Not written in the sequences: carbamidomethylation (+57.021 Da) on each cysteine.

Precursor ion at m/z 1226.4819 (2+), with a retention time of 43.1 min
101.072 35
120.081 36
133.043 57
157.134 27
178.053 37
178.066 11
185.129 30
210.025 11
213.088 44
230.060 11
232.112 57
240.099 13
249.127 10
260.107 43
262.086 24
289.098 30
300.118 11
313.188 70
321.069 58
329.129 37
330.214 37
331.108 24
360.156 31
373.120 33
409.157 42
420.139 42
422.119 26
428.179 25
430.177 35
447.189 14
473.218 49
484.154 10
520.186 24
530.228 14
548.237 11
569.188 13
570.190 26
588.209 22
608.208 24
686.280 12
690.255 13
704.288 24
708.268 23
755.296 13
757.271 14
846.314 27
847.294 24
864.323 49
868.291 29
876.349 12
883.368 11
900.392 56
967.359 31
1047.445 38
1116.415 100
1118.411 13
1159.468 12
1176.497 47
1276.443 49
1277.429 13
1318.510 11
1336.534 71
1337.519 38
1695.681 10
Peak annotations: y2+ +VM = 249.127; y3+ +C = 409.157; y4+ +C = 569.188; y6+ +ST = 757.271; y9+ +PDF = 1116.415; y10+ +C = 1276.443; b2+ +AI = 185.129; b3+ +Q = 313.188; b4+ +C = 473.218; b8+ = 900.392; b9+ +F = 1047.445; b10+ +E = 1176.497; b11+ +C = 1336.534; b14+ +PDF = 1695.681; b7-NH3+ = 755.296; b8-NH3+ = 883.368; b10-NH3+ = 1159.468; b11-H2O+ = 1318.510; a2+ = 157.134; internal PDS = 300.118; internal PDF = 360.156; internal CPD = 373.120; internal CCV = 420.139; internal TCC = 422.119; internal PDSQ = 428.179; internal PDFS = 447.189; internal CPDF = 520.186; internal PDFST = 548.237; internal PDSQFE = 704.288; internal PDFSTC = 708.268; imm(Q) = 101.072; imm(F) = 120.081; imm(C(cam)) = 133.043
Best hit: AIQCPDSQFECPDFSTCCVM
Reliability: 99%
Molecular formula: C100H150N26O36S5
Calculated monoisotopic mass: 2450.9310 Da
Protein's organism: Homo sapiens

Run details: Organism: Homo sapiens. Recorded for this sample: strain: HUVEC; material: endothelial cell lysate immunoprecipitate; treatment: VEGF; time: 30 min; extract: control IP (mouse IgG); method: nanoLC-MS/MS Q Exactive, label-free DDA. The experiment used HCD for fragmentation.